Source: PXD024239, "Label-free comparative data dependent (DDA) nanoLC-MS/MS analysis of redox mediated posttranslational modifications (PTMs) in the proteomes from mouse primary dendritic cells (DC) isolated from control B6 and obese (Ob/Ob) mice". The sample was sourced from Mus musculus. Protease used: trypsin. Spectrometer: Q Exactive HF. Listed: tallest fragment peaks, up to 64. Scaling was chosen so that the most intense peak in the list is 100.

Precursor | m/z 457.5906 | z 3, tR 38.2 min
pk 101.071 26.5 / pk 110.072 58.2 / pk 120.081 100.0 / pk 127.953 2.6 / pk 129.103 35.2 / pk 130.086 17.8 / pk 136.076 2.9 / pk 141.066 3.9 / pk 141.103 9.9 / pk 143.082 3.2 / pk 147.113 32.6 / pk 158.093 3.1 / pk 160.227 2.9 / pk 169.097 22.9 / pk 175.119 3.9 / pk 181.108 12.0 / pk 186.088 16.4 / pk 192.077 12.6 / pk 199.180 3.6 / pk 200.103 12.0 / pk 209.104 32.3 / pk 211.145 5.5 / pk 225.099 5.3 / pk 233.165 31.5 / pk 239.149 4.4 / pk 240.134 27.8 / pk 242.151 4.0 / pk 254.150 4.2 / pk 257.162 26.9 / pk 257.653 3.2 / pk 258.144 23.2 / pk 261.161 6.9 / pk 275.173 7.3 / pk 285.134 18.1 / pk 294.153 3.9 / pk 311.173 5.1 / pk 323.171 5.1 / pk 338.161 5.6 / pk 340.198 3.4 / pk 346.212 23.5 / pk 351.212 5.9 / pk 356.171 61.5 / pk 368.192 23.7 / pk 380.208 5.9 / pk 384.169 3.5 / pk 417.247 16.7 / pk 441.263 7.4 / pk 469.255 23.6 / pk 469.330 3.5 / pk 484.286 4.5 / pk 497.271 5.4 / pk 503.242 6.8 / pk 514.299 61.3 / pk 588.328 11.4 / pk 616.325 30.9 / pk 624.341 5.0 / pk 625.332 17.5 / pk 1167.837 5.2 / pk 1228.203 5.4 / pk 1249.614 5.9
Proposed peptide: LFAHFIQPAAQK
Chance of being right: 0.99
Competing matches: none
PTMs: none
Formula: C66H99N17O15
Calculated monoisotopic mass: 1369.7507 Da
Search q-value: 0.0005
Protein: SWI/SNF-related matrix-associated actin-dependent regulator of chromatin subfamily A member 5 (Smarca5, Q91ZW3)
Protein positions: 100-111
Species: Mus musculus
Order taken from the database: L1-F2, A3-H4, I6-Q7
Interpreted peaks:
  101.071 immonium Q
  110.072 immonium H
  120.081 immonium F
  129.103 y1-H2O
  130.086 y1-NH3
  141.103 internal-PA-CO
  143.082 internal-AA
  147.113 y1
  169.097 internal-PA
  181.108 internal-AH-CO
  200.103 internal-AQ
  209.104 internal-AH
  233.165 a2
  240.134 internal-PAA
  242.151 internal-IQ
  257.162 y2-H2O
  257.653 y5²⁺
  258.144 y2-NH3
  261.161 b2
  275.173 y2
  285.134 internal-HF
  346.212 y3
  356.171 internal-FAH
  368.192 internal-QPAA
  417.247 y4
  441.263 a4
  469.255 b4
  497.271 y5-NH3
  503.242 internal-FAHF
  514.299 y5
  588.328 a5
  616.325 b5
  625.332 y6-NH3